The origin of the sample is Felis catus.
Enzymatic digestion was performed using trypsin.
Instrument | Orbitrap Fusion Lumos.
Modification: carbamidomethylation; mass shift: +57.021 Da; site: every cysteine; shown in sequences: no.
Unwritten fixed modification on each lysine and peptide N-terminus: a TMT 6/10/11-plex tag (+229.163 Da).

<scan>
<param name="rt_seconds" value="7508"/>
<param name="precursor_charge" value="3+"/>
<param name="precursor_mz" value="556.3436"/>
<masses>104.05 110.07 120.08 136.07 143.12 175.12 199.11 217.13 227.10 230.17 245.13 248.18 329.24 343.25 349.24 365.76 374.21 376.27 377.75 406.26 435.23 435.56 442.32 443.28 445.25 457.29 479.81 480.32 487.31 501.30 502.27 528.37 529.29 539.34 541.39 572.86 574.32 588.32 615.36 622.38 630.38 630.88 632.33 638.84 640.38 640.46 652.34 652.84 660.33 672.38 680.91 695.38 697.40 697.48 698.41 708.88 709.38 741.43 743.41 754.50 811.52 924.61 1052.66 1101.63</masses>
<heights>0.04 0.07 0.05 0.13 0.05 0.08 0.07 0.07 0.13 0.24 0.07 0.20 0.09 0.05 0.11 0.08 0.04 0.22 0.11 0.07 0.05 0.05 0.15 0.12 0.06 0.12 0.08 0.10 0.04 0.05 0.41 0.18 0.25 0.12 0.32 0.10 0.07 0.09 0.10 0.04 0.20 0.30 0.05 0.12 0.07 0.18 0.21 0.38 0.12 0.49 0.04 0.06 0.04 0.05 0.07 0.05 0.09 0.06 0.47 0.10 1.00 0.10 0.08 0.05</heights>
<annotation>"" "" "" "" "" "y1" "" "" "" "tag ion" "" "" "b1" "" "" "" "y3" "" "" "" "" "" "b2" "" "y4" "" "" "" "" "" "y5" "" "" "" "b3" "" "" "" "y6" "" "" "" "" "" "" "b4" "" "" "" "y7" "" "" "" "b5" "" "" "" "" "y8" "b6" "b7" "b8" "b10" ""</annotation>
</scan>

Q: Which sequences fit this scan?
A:
- VLVVGGGIAGLGAAQR	99%